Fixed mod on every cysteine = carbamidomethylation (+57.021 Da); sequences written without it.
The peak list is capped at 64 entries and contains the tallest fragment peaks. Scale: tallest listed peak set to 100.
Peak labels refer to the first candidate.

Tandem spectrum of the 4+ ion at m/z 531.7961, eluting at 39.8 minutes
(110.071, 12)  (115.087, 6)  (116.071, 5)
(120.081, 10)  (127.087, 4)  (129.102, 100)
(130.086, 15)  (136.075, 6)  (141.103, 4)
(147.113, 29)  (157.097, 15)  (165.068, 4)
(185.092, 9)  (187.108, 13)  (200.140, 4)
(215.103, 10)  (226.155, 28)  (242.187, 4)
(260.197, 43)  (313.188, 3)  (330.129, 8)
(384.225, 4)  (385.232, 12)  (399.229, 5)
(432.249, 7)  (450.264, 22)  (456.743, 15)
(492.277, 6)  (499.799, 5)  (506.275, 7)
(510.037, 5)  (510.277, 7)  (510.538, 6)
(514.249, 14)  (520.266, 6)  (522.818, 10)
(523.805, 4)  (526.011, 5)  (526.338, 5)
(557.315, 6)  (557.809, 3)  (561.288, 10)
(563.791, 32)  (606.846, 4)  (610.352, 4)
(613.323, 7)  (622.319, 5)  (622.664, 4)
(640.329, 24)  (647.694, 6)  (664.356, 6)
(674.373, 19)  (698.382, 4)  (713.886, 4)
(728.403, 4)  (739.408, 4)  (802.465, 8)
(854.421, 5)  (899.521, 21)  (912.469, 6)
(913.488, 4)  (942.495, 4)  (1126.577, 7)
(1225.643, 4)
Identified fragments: y1-H2O+ = 129.102 | y1-NH3+ = 130.086 | y1+ = 147.113 | b3++ = 157.097 | b2+ = 185.092 | internal VD-CO = 187.108 | internal KA = 200.140 | internal VD = 215.103 | internal PK = 226.155 | y2-H2O+ = 242.187 | y2+ = 260.197 | b3+ = 313.188 | internal DVD = 330.129 | b4+ = 384.225 | b8++ = 399.229 | y4+ = 432.249 | y8++ = 450.264 | b9++ = 456.743 | y9++ = 499.799 | b10++ = 506.275 | y19++++ = 510.037 | y10++ = 557.315 | y5+ = 561.288 | b11++ = 563.791 | y11++ = 606.846 | b12++ = 613.323 | internal PKLEGD = 640.329 | y12++ = 664.356 | y6+ = 674.373 | b7+ = 698.382 | y13++ = 713.886 | y7+ = 802.465 | y8+ = 899.521 | b9+ = 912.469 | b11+ = 1126.577 | b12+ = 1225.643
First choice: SPKAKGEVDVDVPKLEGDLK, 99%
PTMs: none; Elemental formula: C93H158N24O32; Monoisotopic mass: 2123.1474 Da; Mass error: +3.7 ppm; Matched intensity: 75%; Protein: Neuroblast differentiation-associated protein AHNAK (AHNAK, Q09666); Location: 2397-2416

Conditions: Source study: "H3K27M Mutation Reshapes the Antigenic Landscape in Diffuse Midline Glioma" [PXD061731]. The origin of the sample is Homo sapiens. The study asks how the H3K27M histone mutation shapes HLA class I peptide presentation in paediatric diffuse midline glioma. Patient-derived H3K27M-mutant cell lines and isogenic lines with the mutant allele knocked out were profiled by immunopeptidomics, basal and after IFN-gamma stimulation. This subset holds the untreated BT245 parental and knockout samples, each as two acetonitrile fraction pools. The sample: strain: BT245; material: cells; genotype: H3K27M knockout (mutant H3F3A allele disrupted); health: diffuse midline glioma, H3K27-altered; treatment: untreated; medium: tumour stem medium; extract: HLA class I immunoprecipitation (W6/32). No enzymatic digestion preceded the measurement of these peptides. Instrument: Orbitrap Exploris 480 (fragmentation by HCD).